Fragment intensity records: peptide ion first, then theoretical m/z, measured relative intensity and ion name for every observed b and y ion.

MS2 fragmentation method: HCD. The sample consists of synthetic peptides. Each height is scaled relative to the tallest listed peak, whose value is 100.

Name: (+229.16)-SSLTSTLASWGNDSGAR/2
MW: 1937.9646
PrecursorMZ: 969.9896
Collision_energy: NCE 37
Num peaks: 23
175.119 37 y1
303.178 10 y3
317.202 24 b1
390.210 100 y4
404.234 39 b2
505.237 6 y5
517.318 29 b3
618.366 18 b4
676.301 3 y7
705.398 15 b5
806.446 29 b6
862.380 10 y8
919.530 24 b7
949.412 9 y9
990.567 16 b8
1020.449 13 y10
1077.599 8 b9
1133.533 8 y11
1234.581 7 y12
1321.613 14 y13
1422.661 10 y14
1622.777 4 y16
1764.860 5 b16

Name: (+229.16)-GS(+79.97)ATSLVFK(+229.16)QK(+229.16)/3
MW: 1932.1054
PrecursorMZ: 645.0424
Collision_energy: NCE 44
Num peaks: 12
287.192 27 b1
376.276 100 y1
431.300 7 y3 2+
454.190 2 b2
504.334 35 y2
504.834 13 y4 2+
554.368 7 y5 2+
610.910 3 y6 2+
654.426 4 y7 2+
704.950 4 y8 2+
861.592 5 y3
1008.661 12 y4

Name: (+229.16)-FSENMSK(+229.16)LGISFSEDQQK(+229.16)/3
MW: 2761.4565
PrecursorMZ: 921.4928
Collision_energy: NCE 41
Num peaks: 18
376.276 100 y1
377.239 48 b1
464.271 26 b2
504.334 32 y2
593.313 38 b3
632.393 68 y3
641.847 41 b7 2+
698.389 24 b8 2+
707.356 46 b4
726.900 54 b9 2+
747.420 23 y4
783.442 21 b10 2+
826.958 16 b11 2+
838.397 27 b5
876.462 9 y5
925.429 18 b6
963.494 22 y6
1110.563 16 y7

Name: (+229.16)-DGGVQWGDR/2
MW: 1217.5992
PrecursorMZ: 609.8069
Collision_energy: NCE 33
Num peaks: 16
175.119 100 y1
290.146 2 y2
345.197 50 b1
347.167 7 y3
402.219 5 b2
459.240 15 b3
533.247 8 y4
558.308 37 b4
661.305 5 y5
686.367 71 b5
760.374 2 y6
817.395 5 y7
872.446 16 b6
874.417 74 y8
929.468 9 b7
1044.495 57 b8

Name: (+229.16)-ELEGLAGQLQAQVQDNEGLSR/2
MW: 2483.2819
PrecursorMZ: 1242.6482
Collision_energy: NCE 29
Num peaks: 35
175.119 14 y1
262.151 9 y2
359.213 38 b1
375.235 4 y3
432.257 35 y4
472.297 28 b2
561.299 7 y5
601.339 62 b3
658.361 29 b4
675.342 100 y6
771.445 60 b5
790.369 19 y7
842.482 64 b6
899.504 20 b7
918.428 30 y8
1017.496 25 y9
1027.562 46 b8
1063.545 4 y20 2+
1140.646 37 b9
1145.555 22 y10
1216.592 44 y11
1268.705 37 b10
1339.742 23 b11
1344.650 35 y12
1457.734 31 y13
1467.800 25 b12
1566.869 19 b13
1585.793 10 y14
1642.814 45 y15
1694.927 8 b14
1713.851 35 y16
1809.954 34 b15
1826.936 7 y17
1883.957 27 y18
1923.997 2 b16

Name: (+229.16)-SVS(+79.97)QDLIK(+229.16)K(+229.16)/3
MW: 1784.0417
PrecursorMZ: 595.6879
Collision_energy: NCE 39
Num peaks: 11
317.202 35 b1
367.270 13 y2 2+
376.276 41 y1
416.271 19 b2
423.812 13 y3 2+
480.355 100 y4 2+
537.868 8 y5 2+
601.897 10 y6 2+
733.534 13 y2
826.355 4 b5
846.618 6 y3

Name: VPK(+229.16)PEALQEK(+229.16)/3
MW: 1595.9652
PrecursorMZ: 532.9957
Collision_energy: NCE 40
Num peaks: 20
197.128 9 b2
253.163 2 y2 2+
277.697 3 b3 2+
326.223 2 b4 2+
376.276 100 y1
390.744 5 b5 2+
426.263 6 b6 2+
505.318 90 y2
522.300 6 y7 2+
554.386 42 b3
633.377 82 y3
700.929 19 y8 2+
746.461 35 y4
749.456 8 y9 2+
780.482 6 b5
817.498 32 y5
851.519 6 b6
946.541 10 y6
964.603 2 b7
1043.593 15 y7

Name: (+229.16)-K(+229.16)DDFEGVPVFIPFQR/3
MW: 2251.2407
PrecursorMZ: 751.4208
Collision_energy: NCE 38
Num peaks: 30
175.119 12 y1
274.153 2 y4 2+
294.218 2 b1 2+
303.178 3 y2
351.731 21 b2 2+
409.245 69 b3 2+
450.246 2 y3
482.779 8 b4 2+
502.290 3 y8 2+
547.299 71 y4
575.811 100 b6 2+
587.428 3 b1
625.345 42 b7 2+
660.383 12 y5
673.871 7 b8 2+
702.455 3 b2
723.406 10 b9 2+
796.940 3 b10 2+
807.451 27 y6
817.482 7 b3
906.520 10 y7
964.550 1 b4
1003.572 49 y8
1093.593 4 b5
1150.615 13 b6
1159.662 5 y10
1249.683 7 b7
1288.705 1 y11
1435.773 3 y12
1550.800 1 y13

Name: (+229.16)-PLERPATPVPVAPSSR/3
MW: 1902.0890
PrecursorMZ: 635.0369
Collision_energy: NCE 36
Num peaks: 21
175.119 31 y1
357.201 19 y7 2+
363.229 25 b4 2+
440.307 6 b2
446.236 19 y4
497.798 12 b7 2+
517.273 19 y5
546.324 6 b8 2+
569.350 12 b3
595.858 44 b9 2+
616.341 12 y6
644.385 19 b10 2+
667.881 12 y13 2+
693.919 31 b11 2+
713.394 100 y7
729.438 38 b12 2+
812.462 6 y8
864.996 25 b15 2+
909.515 38 y9
1178.653 38 y12
1190.709 12 b9

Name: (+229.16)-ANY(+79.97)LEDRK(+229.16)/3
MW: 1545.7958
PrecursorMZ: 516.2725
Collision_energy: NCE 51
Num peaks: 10
266.692 19 y2 2+
301.207 51 b1
324.206 9 y3 2+
376.276 38 y1
388.727 2 y4 2+
415.250 100 b2
532.377 2 y2
658.280 16 b3
771.364 3 b4
1015.434 1 b6

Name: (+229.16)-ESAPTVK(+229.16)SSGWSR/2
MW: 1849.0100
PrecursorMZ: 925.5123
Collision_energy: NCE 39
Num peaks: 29
175.119 41 y1
262.151 9 y2
359.213 87 b1
446.245 100 b2
448.230 6 y3
505.252 12 y4
517.282 69 b3
586.358 13 b7 2+
592.284 11 y5
614.335 6 b4
629.874 5 b8 2+
667.375 27 y10 2+
673.390 3 b9 2+
679.316 18 y6
701.901 7 b10 2+
702.893 10 y11 2+
715.382 12 b5
746.409 16 y12 2+
794.940 5 b11 2+
814.451 11 b6
838.456 12 b12 2+
1036.574 12 y7
1135.642 6 y8
1171.709 6 b7
1236.690 4 y9
1333.743 32 y10
1404.780 10 y11
1491.812 12 y12
1675.906 8 b12

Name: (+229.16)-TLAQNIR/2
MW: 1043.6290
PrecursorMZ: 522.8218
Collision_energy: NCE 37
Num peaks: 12
175.119 100 y1
288.203 12 y2
331.218 24 b1
402.246 7 y3
444.302 29 b2
515.339 44 b3
530.305 7 y4
601.342 20 y5
643.398 48 b4
714.426 29 y6
757.441 73 b5
870.525 18 b6

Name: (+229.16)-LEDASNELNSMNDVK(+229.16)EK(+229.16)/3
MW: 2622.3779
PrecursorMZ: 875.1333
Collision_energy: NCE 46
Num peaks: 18
343.254 39 b1
376.276 33 y1
431.792 3 y3 2+
472.297 33 b2
481.326 15 y4 2+
505.318 23 y2
538.839 2 y5 2+
587.324 100 b3
658.361 28 b4
745.393 23 b5
859.436 26 b6
862.576 6 y3
961.645 4 y4
988.478 22 b7
1076.672 2 y5
1101.562 2 b8
1190.714 2 y6
1215.605 2 b9

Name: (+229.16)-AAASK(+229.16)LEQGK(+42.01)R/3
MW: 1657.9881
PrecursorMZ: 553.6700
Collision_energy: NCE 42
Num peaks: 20
175.119 100 y1
301.207 52 b1
345.224 5 y2
372.244 34 b2
402.246 19 y3
443.282 21 b3
444.289 49 b5 2+
500.831 37 b6 2+
530.314 60 b4
565.353 70 b7 2+
608.864 7 y8 2+
629.382 28 b8 2+
644.383 20 y9 2+
657.893 34 b9 2+
659.347 17 y5
679.901 27 y10 2+
742.945 32 b10 2+
772.431 17 y6
1129.689 5 y7
1287.758 4 y9